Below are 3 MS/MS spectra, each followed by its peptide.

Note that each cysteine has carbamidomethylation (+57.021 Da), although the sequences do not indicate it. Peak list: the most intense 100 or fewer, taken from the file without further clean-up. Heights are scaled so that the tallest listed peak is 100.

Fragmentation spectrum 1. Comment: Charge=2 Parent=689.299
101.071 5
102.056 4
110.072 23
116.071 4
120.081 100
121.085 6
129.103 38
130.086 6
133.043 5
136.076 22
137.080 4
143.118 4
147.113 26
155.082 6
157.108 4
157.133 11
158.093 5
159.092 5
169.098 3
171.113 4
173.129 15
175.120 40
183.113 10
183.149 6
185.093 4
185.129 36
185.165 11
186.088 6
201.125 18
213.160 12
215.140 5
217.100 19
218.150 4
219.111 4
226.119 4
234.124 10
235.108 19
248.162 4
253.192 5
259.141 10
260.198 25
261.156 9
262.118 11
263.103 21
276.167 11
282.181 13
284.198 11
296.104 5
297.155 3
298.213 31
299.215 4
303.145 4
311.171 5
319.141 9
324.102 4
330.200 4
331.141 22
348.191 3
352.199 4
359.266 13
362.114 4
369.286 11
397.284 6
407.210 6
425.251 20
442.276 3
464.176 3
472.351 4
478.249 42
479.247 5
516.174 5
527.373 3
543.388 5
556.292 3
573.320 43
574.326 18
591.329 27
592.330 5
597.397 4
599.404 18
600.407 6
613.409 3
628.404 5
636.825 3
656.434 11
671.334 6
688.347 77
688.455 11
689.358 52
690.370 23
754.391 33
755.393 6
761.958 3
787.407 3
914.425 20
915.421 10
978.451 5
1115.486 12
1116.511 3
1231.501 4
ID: FDSNCYIAMTR
P(correct): 99%
Fragment matches: {"120.081": "F immonium", "573.320": "y5-H2O", "478.249": "y4", "175.120": "y1", "754.391": "y6", "591.329": "y5", "136.076": "Y immonium", "263.103": "b2", "914.425": "y7", "235.108": "a2", "574.326": "y5-H2O isotope", "1115.486": "y9", "276.167": "y2", "259.141": "y2-NH3", "915.421": "y7 isotope", "755.393": "y6 isotope", "121.085": "F immonium isotope", "407.210": "y3", "592.330": "y5 isotope", "158.093": "y1-NH3", "133.043": "C(cam) immonium", "157.108": "y1-H2O", "137.080": "Y immonium isotope", "362.114": "int(SNC)", "464.176": "b4", "348.191": "int(YIA)"}

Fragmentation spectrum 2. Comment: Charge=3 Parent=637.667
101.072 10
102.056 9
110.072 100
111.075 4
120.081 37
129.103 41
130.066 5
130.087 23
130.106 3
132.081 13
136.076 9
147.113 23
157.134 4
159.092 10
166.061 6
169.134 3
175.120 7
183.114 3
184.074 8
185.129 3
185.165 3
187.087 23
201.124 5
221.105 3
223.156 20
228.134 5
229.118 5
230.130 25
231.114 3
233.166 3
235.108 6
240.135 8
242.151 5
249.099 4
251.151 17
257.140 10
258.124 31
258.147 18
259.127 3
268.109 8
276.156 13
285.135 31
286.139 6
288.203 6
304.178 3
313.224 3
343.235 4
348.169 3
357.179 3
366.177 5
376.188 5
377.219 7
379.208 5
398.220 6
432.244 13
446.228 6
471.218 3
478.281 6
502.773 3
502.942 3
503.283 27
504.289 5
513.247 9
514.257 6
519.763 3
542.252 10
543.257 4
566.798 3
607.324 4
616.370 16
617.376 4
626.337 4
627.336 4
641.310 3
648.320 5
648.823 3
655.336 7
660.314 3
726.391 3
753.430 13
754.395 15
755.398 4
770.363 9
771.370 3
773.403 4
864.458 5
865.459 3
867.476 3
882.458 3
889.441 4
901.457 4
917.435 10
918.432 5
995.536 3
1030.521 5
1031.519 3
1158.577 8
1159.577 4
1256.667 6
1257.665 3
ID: AWFHIDFLQHLAGVEK
P(correct): 99%
Fragment matches: {"110.072": "H immonium", "129.103": "y1-H2O", "120.081": "F immonium", "285.135": "int(FH)", "258.124": "b2", "503.283": "y5", "230.130": "a2", "130.087": "y1-NH3", "147.113": "y1", "223.156": "int(HI-CO)", "258.147": "y2-H2O", "251.151": "int(HI)", "616.370": "y6", "753.430": "y7", "276.156": "y2", "432.244": "y4", "159.092": "W immonium", "101.072": "Q immonium", "917.435": "b7", "257.140": "int(FH-CO)", "542.252": "b4", "770.363": "b6", "513.247": "int(FHID)", "102.056": "E immonium", "1158.577": "b9", "655.336": "b5", "377.219": "y7++", "398.220": "int(FHI)", "286.139": "int(GVE)", "514.257": "a4", "1256.667": "y11", "864.458": "y8-NH3", "130.066": "y2-NH3++", "229.118": "int(ID)", "376.188": "int(IDF)", "228.134": "int(AGV)", "1030.521": "b8", "366.177": "int(HID)", "648.320": "b10++", "918.432": "b7 isotope", "242.151": "int(LQ)", "504.289": "y5 isotope", "379.208": "int(LQH)", "201.124": "int(ID-CO)", "111.075": "H immonium isotope", "617.376": "y6 isotope", "889.441": "a7", "1159.577": "b9 isotope", "543.257": "b4 isotope", "157.134": "int(LA-CO)", "130.106": "y1-H2O isotope", "471.218": "int(WFH)", "259.127": "b2 isotope", "185.129": "int(LA)", "1031.519": "b8 isotope", "1257.665": "y11 isotope", "502.942": "y13+++", "865.459": "y8-NH3 isotope", "357.179": "int(AGVE)", "771.370": "b6 isotope", "648.823": "b10++ isotope"}

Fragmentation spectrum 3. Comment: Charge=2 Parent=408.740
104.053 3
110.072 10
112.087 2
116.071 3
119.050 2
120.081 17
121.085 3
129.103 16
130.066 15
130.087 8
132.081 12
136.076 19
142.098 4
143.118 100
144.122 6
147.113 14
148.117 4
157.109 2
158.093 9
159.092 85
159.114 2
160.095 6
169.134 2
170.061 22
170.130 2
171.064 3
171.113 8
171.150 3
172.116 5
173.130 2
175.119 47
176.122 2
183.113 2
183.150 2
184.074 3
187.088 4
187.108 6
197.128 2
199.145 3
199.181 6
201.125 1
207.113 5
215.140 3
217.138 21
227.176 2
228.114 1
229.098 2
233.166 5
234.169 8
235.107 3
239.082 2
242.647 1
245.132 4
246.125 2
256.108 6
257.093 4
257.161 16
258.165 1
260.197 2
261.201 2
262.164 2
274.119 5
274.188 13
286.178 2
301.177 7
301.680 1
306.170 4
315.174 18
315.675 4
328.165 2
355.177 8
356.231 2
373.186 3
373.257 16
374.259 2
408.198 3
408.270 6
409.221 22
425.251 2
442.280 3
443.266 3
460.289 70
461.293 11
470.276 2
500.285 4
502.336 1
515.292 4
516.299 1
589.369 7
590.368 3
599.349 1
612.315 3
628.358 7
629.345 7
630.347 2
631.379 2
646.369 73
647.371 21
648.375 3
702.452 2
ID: GIWSVVR
P(correct): 99%
Fragment matches: {"143.118": "a2", "159.092": "W immonium", "646.369": "y5", "460.289": "y4", "175.119": "y1", "647.371": "y5 isotope", "315.174": "y5-NH3++", "373.257": "y3", "257.161": "y2-NH3", "274.188": "y2", "461.293": "y4 isotope", "158.093": "y1-NH3", "171.113": "b2", "355.177": "int(WSV-H2O)", "628.358": "y5-H2O", "629.345": "y5-NH3", "256.108": "int(WS-H2O)", "160.095": "W immonium isotope", "144.122": "a2 isotope", "187.108": "int(SV)", "274.119": "int(WS)", "315.675": "y5-NH3++ isotope", "373.186": "int(WSV)", "443.266": "y4-NH3", "442.280": "y4-H2O", "171.150": "int(VV-CO)", "648.375": "y5 2nd isotope", "199.145": "int(VV)", "159.114": "int(SV-CO)", "112.087": "R-NH3 immonium", "356.231": "y3-NH3", "630.347": "y5-NH3 isotope", "286.178": "int(SVV)", "176.122": "y1 isotope", "374.259": "y3 isotope", "246.125": "int(WS-CO)", "157.109": "y1-H2O", "258.165": "y2-NH3 isotope"}

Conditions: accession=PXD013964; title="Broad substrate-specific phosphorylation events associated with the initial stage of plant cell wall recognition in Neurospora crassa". Organism: Neurospora crassa. Sample details: strain: FGSC 2489; genotype: wild type; medium: Vogel's salts, pre-grown on 2% sucrose; treatment: cellobiose; dose: 0.5%; time: 2 minute. Protease: trypsin. Tandem mass spectra were obtained on Q Exactive.